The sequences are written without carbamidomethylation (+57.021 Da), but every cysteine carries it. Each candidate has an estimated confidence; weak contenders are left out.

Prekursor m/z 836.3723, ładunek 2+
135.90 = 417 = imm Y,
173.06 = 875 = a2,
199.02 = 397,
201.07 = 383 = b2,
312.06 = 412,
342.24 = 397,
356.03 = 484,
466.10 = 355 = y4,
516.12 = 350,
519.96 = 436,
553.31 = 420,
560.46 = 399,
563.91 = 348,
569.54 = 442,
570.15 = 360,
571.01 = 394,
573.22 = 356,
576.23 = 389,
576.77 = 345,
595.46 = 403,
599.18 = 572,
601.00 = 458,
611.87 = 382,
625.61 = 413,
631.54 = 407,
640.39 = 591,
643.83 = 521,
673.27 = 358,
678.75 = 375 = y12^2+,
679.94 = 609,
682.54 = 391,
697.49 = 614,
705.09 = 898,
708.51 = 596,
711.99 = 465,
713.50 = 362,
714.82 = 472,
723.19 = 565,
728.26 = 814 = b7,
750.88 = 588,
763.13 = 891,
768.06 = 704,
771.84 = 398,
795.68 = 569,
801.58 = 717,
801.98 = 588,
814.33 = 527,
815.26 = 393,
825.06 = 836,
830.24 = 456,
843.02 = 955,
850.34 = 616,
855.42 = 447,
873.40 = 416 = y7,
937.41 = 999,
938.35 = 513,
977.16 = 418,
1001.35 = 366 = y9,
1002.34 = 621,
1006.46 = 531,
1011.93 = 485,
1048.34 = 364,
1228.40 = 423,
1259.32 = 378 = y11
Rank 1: SIDPEEGAM[+15.9949]M[+15.9949]LGYAR
Certainty: good
Not ruled out: none
Chemical formula: C69H110N18O26S2; Theoretical neutral mass: 1670.7280 Da; Explained intensity: 14%; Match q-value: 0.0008; Precursor neutral mass: 1670.730 Da

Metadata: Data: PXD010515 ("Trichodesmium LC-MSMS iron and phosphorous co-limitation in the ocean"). Organism of origin: Trichodesmium erythraeum IMS101. Sample details: strain: IMS101. The proteins underwent trypsin digestion. Mass spectrometer used: Orbitrap Fusion. Fragment m/z values are accurate only to about 0.5.